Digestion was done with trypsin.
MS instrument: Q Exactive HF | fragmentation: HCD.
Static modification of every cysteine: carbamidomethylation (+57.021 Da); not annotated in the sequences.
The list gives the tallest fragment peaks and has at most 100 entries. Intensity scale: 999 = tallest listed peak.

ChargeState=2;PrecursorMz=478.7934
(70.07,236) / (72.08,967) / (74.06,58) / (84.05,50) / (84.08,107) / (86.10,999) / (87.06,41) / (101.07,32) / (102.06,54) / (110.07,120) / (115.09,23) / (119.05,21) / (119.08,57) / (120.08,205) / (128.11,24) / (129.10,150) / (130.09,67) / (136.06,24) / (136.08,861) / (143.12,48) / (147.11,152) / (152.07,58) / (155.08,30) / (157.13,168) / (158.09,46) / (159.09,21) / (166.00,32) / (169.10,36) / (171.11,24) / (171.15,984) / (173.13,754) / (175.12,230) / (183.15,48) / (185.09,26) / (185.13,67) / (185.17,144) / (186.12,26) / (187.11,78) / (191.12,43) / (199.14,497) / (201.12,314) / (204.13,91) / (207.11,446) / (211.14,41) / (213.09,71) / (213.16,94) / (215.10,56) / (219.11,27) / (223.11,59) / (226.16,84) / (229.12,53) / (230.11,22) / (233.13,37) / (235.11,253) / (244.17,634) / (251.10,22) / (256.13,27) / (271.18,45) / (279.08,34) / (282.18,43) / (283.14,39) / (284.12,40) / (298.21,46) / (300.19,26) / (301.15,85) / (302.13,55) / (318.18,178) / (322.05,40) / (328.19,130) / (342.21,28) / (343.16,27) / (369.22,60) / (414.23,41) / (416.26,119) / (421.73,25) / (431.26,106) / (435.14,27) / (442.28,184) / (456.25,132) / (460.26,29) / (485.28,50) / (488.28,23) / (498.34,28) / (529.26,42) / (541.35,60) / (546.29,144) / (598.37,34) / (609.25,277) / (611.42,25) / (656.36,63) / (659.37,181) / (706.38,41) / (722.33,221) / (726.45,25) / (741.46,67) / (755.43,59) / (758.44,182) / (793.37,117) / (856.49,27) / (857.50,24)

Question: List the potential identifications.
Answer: VVVLDLNGK (prob. 0.99)

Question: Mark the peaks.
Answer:
m/z 72.08: immonium V
m/z 84.08: immonium K-NH3
m/z 86.10: immonium L/I
m/z 87.06: immonium N
m/z 129.10: y1-H2O
m/z 130.09: y1-NH3
m/z 147.11: y1
m/z 171.15: a2
m/z 186.12: y2-H2O
m/z 187.11: y2-NH3
m/z 199.14: b2
m/z 204.13: y2
m/z 298.21: b3
m/z 301.15: y3-NH3
m/z 318.18: y3
m/z 328.19: int(VLD)
m/z 342.21: int(LDL)
m/z 343.16: int(DLN)
m/z 414.23: y4-NH3
m/z 431.26: y4
m/z 456.25: int(LDLN)
m/z 529.26: y5-NH3
m/z 546.29: y5
m/z 659.37: y6
m/z 758.44: y7
m/z 857.50: y8

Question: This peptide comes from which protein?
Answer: Probable peptidyl-glycine alpha-amidating monooxygenase pamn-1 (pamn-1, P83388, Caenorhabditis elegans), residues 501 to 509.

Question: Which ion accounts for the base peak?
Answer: At m/z 86.10: immonium L/I, corresponding to the immonium ion of leucine or isoleucine.

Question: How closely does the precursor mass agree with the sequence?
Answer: Theoretical m/z 478.7924; mass error +2.1 ppm.

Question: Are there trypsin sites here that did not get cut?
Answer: No.